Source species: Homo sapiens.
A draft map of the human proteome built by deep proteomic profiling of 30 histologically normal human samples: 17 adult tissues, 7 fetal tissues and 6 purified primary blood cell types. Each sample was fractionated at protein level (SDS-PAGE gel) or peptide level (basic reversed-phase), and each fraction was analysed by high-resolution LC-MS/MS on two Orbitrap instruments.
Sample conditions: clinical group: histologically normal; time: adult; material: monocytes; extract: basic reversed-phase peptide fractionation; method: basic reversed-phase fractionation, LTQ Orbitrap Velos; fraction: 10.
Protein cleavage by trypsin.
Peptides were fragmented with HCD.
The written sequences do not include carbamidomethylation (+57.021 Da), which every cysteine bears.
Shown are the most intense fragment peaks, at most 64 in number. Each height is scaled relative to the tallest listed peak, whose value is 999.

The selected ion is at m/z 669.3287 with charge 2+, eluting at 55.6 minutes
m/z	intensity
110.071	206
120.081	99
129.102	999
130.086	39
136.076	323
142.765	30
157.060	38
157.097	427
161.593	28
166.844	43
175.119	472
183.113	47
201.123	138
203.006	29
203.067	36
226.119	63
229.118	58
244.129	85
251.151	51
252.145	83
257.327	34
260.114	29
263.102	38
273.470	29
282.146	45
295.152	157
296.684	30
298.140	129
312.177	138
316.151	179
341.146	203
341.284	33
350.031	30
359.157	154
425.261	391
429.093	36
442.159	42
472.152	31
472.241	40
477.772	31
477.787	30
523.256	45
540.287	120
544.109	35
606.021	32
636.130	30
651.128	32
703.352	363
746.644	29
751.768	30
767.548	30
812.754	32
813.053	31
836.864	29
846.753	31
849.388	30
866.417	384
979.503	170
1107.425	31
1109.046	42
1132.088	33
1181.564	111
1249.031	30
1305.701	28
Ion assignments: {"110.071": "immonium H", "129.102": "a1", "136.076": "immonium Y", "157.097": "b1", "175.119": "y1", "201.123": "internal DL-CO", "203.067": "internal SD", "226.119": "b2-H2O", "229.118": "internal DL", "244.129": "b2", "251.151": "internal IH", "295.152": "y2-NH3", "298.140": "internal SDL-H2O", "312.177": "y2", "316.151": "internal SDL", "341.146": "b3-H2O", "359.157": "b3", "425.261": "y3", "442.159": "internal YYD", "472.241": "b4", "523.256": "y4-NH3", "540.287": "y4", "703.352": "y5", "849.388": "y6-NH3", "866.417": "y6", "979.503": "y7", "1181.564": "y9"}
Putative peptide: (carb)-LSDLYYDIHR
Match confidence: almost certain
Molecular formula: C60H88N16O19
Bonds covered: 9 of 9
Protein match: Dedicator of cytokinesis protein 10 (DOCK10, Q96BY6)
Protein positions: 1849-1858
Observed mass: 1336.643 Da
Residues the ladder does not order: none